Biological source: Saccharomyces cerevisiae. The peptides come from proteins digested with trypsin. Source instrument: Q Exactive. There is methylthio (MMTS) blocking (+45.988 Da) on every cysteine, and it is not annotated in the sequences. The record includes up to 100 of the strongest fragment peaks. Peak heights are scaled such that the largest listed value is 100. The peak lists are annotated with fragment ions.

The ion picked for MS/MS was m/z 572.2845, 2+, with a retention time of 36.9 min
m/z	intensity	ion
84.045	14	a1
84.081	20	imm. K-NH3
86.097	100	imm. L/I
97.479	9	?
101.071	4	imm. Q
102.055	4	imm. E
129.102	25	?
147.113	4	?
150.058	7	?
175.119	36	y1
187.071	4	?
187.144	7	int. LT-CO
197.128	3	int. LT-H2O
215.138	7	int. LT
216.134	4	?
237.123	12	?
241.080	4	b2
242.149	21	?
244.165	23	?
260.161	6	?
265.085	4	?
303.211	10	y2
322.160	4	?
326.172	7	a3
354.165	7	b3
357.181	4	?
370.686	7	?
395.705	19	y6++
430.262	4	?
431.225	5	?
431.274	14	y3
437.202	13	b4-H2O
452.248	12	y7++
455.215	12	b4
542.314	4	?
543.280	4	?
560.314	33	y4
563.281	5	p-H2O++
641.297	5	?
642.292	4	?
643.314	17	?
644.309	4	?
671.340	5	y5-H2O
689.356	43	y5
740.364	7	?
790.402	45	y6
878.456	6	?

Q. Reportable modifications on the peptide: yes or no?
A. Yes (cyclisation to pyroglutamate on the N-terminus).

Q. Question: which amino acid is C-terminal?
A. That is arginine (R).

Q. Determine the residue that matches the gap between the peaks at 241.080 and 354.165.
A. With a residue mass of 113.084, leucine or isoleucine (L/I) matches the gap of 113.085.

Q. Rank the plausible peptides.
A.
1. (pyro)-QELTEEQKR (very high, 99%)

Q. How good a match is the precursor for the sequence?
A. The computed m/z is 572.2857; the error is therefore -2.0 ppm.